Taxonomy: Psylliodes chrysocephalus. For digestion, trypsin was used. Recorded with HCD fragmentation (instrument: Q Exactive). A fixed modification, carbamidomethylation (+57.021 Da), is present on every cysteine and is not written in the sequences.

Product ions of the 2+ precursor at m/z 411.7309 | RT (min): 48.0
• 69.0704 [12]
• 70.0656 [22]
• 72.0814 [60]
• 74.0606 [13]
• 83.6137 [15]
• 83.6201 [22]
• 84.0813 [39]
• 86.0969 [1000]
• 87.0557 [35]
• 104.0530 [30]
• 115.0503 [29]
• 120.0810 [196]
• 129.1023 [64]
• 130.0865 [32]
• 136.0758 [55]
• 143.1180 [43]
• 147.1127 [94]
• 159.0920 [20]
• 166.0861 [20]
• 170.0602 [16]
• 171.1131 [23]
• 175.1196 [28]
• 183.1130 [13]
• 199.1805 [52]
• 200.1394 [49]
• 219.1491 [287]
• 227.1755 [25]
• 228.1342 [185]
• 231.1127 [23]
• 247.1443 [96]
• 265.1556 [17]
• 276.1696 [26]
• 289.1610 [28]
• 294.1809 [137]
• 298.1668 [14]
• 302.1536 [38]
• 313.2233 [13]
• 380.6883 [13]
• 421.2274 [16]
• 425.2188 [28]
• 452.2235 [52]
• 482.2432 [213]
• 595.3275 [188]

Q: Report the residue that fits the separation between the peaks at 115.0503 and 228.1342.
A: Peak-to-peak difference 113.0839; matches leucine or isoleucine (L/I), residue mass 113.0841.

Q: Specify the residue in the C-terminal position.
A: K, lysine.

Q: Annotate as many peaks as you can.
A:
imm. L/I	86.0969
y4	482.2432
imm. F	120.0810
y5	595.3275
b3	228.1342
y2	294.1809
y1	147.1127
y1-H2O	129.1023
IL-CO internal	199.1805
a3	200.1394
GI-CO internal	143.1180
imm. K-NH3	84.0813
LGM internal	302.1536
a2	87.0557
y1-NH3	130.0865
imm. M	104.0530
b2	115.0503
y3	425.2188
y2-H2O	276.1696
IL internal	227.1755
GI internal	171.1131
y5^2	298.1668

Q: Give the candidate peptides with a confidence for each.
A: GGILGMFK, secure